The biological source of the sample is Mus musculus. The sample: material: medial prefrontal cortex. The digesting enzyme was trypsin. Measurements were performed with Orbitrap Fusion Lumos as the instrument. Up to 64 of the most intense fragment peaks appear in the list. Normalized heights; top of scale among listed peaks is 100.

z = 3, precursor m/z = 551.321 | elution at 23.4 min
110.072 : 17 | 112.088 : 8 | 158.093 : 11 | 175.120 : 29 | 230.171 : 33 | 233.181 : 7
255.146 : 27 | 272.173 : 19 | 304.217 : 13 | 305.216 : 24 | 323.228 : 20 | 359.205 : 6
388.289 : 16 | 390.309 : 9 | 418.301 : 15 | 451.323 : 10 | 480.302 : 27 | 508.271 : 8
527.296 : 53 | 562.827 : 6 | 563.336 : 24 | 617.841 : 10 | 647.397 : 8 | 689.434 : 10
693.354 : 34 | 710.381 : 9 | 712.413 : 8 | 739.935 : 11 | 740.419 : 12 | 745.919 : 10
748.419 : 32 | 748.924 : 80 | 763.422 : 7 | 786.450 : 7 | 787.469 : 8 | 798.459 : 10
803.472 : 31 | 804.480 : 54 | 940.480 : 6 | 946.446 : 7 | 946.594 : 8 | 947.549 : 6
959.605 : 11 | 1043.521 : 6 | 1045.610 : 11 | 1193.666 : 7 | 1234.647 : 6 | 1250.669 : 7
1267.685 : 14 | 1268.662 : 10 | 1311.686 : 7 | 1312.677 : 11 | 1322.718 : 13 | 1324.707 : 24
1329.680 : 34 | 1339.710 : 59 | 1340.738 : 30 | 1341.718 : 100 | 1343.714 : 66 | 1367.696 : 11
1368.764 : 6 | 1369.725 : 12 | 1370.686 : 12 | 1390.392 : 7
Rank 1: [TMTpro]-LC[Carbamidomethyl]DK[TMTpro]PASPR 99%
Modifications: a TMTpro tag on the N-terminus, carbamidomethylation on C2 and a TMTpro tag on K4
Molecular formula: C59[13C]14H124N16[15N]4O20S
Monoisotopic mass: 1650.9373 Da
Share of listed intensity explained: 26%
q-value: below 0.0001
Observed mass: 1650.941 Da
Stretches of unproven order: C2-D3, P5-A6
Peak identities: 175.120 y1 | 272.173 y2 | 359.205 y3 | 527.296 y5 | 959.605 y6 | 480.302 y6 2+ | 1234.647 y8 | 617.841 y8 2+ | 418.301 b1 | 693.354 b3 | 563.336 b4 2+ | 158.093 y1-NH3 | 255.146 y2-NH3 | 390.309 a1 | 112.088 imm. R-NH3 | 305.216 whole tag